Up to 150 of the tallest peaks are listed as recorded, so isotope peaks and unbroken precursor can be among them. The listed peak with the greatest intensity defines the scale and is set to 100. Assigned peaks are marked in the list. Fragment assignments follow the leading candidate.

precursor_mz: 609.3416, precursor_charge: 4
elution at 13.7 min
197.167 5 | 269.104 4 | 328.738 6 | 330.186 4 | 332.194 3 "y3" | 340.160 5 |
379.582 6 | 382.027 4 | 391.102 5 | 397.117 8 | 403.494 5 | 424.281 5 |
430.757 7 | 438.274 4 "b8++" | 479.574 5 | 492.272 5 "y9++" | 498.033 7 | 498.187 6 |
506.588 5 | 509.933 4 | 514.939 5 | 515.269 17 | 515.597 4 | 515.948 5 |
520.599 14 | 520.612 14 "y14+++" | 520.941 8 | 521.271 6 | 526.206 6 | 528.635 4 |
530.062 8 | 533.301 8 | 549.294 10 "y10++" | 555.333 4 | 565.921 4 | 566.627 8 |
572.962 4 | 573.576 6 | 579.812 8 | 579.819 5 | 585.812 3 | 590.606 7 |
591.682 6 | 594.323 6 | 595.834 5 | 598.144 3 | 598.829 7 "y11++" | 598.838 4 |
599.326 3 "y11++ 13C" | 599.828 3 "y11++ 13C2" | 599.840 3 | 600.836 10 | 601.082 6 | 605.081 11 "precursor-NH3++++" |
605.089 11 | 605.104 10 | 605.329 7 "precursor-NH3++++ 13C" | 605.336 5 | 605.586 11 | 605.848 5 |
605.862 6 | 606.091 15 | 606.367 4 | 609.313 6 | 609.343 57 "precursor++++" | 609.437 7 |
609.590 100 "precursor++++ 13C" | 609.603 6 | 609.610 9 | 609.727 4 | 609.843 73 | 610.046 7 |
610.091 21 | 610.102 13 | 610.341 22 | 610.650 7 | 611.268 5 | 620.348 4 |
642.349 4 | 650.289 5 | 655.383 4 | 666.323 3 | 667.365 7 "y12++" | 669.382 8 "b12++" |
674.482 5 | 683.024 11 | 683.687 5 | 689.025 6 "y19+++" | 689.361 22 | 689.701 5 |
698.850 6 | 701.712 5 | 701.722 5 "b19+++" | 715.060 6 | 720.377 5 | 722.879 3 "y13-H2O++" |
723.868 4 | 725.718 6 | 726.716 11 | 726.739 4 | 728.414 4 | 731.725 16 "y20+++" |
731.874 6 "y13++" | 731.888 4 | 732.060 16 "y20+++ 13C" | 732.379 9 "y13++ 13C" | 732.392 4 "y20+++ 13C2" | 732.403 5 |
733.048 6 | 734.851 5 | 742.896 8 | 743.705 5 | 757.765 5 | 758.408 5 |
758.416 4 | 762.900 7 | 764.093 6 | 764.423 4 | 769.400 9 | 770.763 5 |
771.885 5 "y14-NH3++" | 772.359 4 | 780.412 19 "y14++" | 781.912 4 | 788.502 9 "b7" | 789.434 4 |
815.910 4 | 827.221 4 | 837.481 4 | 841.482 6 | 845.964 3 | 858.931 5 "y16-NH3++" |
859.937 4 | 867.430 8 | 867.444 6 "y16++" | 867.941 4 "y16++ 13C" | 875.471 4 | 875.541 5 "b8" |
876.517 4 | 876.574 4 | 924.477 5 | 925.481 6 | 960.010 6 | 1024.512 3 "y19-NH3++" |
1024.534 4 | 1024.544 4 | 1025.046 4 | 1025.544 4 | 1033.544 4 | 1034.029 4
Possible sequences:
* KIKAFLSSPEHVNRPINGNGKQ: very strong
PTMs: none
Formula: C107H176N34O31
Precursor mass error: +5.4 ppm
Explained intensity: 31%
Residues whose order the peaks leave open: K1-I2, A4-L6, R14-N19, G20-Q22

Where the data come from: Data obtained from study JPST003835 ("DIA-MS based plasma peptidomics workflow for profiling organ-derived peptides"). Species: Mus musculus. Sample conditions: material: liver; extract: endogenous peptide extract. The peptides were analyzed without enzymatic digestion. Tandem mass spectra were obtained on timsTOF HT.